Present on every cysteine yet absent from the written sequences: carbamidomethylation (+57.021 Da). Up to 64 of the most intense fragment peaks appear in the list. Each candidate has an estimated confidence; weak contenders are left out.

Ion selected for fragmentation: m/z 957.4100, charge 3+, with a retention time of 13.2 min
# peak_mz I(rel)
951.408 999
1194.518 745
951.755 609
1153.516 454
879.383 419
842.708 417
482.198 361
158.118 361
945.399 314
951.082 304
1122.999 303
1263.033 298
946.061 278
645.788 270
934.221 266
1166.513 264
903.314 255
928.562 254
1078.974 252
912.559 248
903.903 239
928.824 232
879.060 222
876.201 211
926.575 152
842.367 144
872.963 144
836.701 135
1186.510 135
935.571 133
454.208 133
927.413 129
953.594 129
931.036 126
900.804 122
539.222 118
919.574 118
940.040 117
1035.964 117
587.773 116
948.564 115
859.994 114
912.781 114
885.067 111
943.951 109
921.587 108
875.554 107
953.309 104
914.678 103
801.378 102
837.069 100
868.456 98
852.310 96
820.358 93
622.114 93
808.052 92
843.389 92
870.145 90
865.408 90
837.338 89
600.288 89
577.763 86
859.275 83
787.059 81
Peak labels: {"951.408": "prec-H2O 3+", "951.755": "prec-NH3 3+", "1153.516": "y12", "482.198": "b4", "1122.999": "y23 2+", "645.788": "y13 2+", "1166.513": "y24 2+", "1186.510": "y25-NH3 2+", "454.208": "a4", "539.222": "b5", "1035.964": "y21 2+", "820.358": "y16 2+", "865.408": "y8", "600.288": "y6"}
Possible peptides: {"SEQHGSSSGLSSSYGQ[Deamidated]HGSGSHQSSGHGR": "45%", "SEQHGSSSGLSSSYGQHGSGSHQSSGHGR selected as M+1": "40%"}
Either deamidation, or the instrument picked a heavier isotope.
Protein: Hornerin (HRNR, Q86YZ3)
Precursor neutral mass: 2869.208 Da

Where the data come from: Sample organism: Homo sapiens. Sample details: run type: fraction series; strain: HEK293; material: cells; dose: 250 µg peptide; fraction: 06. Proteins were proteolysed with trypsin. Fragmentation type: HCD.